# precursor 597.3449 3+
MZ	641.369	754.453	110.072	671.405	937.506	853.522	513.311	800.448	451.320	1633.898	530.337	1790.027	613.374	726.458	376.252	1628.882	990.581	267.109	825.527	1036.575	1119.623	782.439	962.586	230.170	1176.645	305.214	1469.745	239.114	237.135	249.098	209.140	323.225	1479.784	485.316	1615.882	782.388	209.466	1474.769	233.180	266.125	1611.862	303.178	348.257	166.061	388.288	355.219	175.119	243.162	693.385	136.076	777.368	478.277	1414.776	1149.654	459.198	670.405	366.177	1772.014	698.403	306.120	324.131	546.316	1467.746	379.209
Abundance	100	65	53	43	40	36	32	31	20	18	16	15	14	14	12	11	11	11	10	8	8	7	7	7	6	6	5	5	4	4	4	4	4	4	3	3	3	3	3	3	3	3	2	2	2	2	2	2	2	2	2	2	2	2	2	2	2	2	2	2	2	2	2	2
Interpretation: [+304.2071]-AHQLVHEGYK[+304.2071] (confidence 0.99)
PTMs: a TMTpro tag on the N-terminus and a TMTpro tag on K10; Formula: C69[13C]14H130N18[15N]4O21; Theoretical neutral mass: 1789.0132 Da; Matched intensity: 84%; Source protein: Serine/threonine-protein phosphatase (PPP6C, A0A9F2KTI9); Taxon: Python bivittatus
Assigned peaks: 110.07: H immonium | 136.08: Y immonium | 209.14: int. VH-28 | 237.14: int. VH | 239.11: int. HE-28 | 249.10: int. HE-18 | 266.13: int. HQ | 267.11: int. HE | 305.21: intact tag | 306.12: int. HEG-18 | 324.13: int. HEG | 348.26: a(1) | 366.18: int. VHE | 376.25: b(1) | 379.21: int. HQL | 451.32: y(1) | 478.28: int. HQLV | 485.32: a(2) | 513.31: b(2) | 613.37: a(3) | 641.37: b(3) | 671.41: y(3) | 726.46: a(4) | 754.45: b(4) | 782.44: y(4)-18 | 800.45: y(4) | 825.53: a(5) | 853.52: b(5) | 937.51: y(5) | 962.59: a(6) | 990.58: b(6) | 1036.58: y(6) | 1119.62: b(7) | 1149.65: y(7) | 1176.65: b(8) | 1414.78: y(9) | 1790.03: parent

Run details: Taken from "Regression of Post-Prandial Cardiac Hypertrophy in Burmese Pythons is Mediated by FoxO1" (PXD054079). The sample was taken from Python bivittatus. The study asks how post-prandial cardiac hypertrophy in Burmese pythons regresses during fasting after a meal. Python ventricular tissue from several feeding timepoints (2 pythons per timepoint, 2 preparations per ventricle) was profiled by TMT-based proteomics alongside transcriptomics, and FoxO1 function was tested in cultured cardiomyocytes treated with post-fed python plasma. The sample was digested using trypsin. Instrument | Q Exactive HF-X. Processing: isotope clusters collapsed and converted to charge 1; other peaks left as measured.